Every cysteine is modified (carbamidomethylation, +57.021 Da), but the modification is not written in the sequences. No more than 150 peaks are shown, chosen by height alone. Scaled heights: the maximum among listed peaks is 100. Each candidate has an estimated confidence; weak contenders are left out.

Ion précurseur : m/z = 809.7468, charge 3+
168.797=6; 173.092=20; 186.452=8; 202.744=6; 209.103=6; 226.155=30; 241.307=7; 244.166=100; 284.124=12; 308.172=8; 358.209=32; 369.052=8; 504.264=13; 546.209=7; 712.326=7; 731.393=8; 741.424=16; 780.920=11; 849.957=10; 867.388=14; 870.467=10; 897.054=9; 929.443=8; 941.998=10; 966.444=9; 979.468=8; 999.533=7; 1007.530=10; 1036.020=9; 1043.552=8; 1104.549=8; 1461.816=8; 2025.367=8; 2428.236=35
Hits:
  ATEEDLAHVAVK[+42.0106]NHENGVLNPK - uncertain
Annotation: y2 244.166, y3 358.209, y2-H2O 226.155, b2 173.092, y7 741.424, b8 867.388, y9++ 504.264, b3-H2O 284.124, y14++ 780.920, y8 870.467, y9 1007.530, b9 966.444, y13++ 731.393, int AHV 308.172, y10-NH3 1104.549, b17++ 929.443, b5 546.209, b7-H2O 712.326, int AH 209.103

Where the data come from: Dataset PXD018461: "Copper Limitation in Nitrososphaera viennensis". Biological source: Nitrososphaera viennensis EN76. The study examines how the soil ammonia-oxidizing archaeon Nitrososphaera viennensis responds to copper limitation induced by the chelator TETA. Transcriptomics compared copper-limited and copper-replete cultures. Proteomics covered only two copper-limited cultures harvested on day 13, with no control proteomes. The sample: strain: EN76; material: cells; treatment: copper limitation (TETA chelator); time: 13 days; extract: TRIzol protein extract. The protease used was trypsin. Mass spectrometer: Q Exactive Plus. Where isotope peaks gave a fragment's charge, it was converted to its singly charged m/z.